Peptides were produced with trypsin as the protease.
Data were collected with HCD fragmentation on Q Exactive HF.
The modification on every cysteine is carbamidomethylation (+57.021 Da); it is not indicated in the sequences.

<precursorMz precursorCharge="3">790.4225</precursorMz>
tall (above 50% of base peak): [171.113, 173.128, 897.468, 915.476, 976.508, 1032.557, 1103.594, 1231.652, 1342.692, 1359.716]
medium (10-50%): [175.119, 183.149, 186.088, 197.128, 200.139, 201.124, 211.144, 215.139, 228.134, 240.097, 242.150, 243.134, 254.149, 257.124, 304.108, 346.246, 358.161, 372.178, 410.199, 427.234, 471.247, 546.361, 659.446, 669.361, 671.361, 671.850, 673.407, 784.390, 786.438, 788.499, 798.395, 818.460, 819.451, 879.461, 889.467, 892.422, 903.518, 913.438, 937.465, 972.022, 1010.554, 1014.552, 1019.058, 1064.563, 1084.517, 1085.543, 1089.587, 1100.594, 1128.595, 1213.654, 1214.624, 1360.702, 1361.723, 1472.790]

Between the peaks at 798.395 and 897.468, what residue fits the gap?
The interval measures 99.073 and matches valine (V), residue mass 99.068.

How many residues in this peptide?
22 residues.

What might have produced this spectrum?
* LGAGQIEEVIQQAEDELSLAKK (99%)

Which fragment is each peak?
346.246 [y_3], 546.361 [y_5], 659.446 [y_6], 788.499 [y_7], 903.518 [y_8], 1032.557 [y_9], 1103.594 [y_10], 1231.652 [y_11], 1359.716 [y_12], 1472.790 [y_13], 786.438 [y_14^2], 915.476 [y_16^2], 972.022 [y_17^2], 1064.563 [y_19^2], 1128.595 [y_21^2], 171.113 [b_2], 242.150 [b_3], 427.234 [b_5], 669.361 [b_7], 798.395 [b_8], 897.468 [b_9], 1010.554 [b_10], 1014.552 [y_9-H2O], 1213.654 [y_11-H2O], 1214.624 [y_11-NH3], 1342.692 [y_12-NH3], 671.361 [y_12-H2O^2], 671.850 [y_12-NH3^2], 410.199 [b_5-NH3], 879.461 [b_9-H2O], 173.128 [int. LS-CO], 186.088 [int. GQ], 200.139 [int. AK], 201.124 [int. LS], 215.139 [int. IE-CO], 243.134 [int. IE], 257.124 [int. QQ], 358.161 [int. EEV], 372.178 [int. IEE], 471.247 [int. IEEV]

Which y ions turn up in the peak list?
y3, y5, y6, y7, y8, y9, y10, y11, y12, y13, y14, y16, y17, y19 and y21.